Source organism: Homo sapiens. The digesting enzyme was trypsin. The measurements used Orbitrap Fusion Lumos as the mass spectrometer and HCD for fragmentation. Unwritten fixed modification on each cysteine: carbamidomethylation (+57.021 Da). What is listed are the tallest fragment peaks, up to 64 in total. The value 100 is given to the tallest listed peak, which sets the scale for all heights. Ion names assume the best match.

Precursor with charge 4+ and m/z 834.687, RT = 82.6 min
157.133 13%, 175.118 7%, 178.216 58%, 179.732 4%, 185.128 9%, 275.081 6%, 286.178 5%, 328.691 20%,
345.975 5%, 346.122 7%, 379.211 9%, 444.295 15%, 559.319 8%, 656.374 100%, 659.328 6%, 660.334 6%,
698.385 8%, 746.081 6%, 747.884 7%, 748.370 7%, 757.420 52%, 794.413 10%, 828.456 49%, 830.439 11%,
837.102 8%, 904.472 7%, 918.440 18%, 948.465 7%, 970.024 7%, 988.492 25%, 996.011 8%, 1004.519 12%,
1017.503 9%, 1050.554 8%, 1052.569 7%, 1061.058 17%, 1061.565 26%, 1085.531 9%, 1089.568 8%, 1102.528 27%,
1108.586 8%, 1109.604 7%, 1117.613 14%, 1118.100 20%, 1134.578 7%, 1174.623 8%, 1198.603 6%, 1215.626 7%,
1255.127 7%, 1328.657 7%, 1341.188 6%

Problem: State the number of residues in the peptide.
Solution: It contains 29 residues.

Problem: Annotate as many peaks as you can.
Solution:
y1 +R 175.118
y4 +AVV 444.295
y5 +D 559.319
y6 +P 656.374
y6++ 328.691
y7 +T 757.420
y7++ 379.211
y8 +A 828.456
y9 +C 988.492
y10 +N 1102.528
y11 +L 1215.626
b2 +AL 185.128
b3 +T 286.178
b7 794.413
b9 +QK 1050.554
b13++ 747.884
b15++ +AK(+114.04) 904.472
b17++ +SI 1004.519
b18++ +L 1061.058
b19++ +L 1117.613
b20++ +N 1174.623
y11-NH3 1198.603
y19-NH3++ 1085.531
y20-H2O++ 1134.578
b17-NH3++ 996.011
b18-NH3++ 1052.569
b19-H2O++ 1108.586
a2 157.133
p-NH3++++ 830.439
internal NC 275.081
internal SEE 346.122
b18++ M+1 1061.565

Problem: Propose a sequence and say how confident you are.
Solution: ALTEELHQKVSEEAK(+114.04)SILLNCATPDAVVR
Confidence: fairly high

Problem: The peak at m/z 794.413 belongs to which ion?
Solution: The ion b7 accounts for m/z 794.413: the first 7 residues (ALTEELH), charge 1+.

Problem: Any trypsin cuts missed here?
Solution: After K9; 1 in total.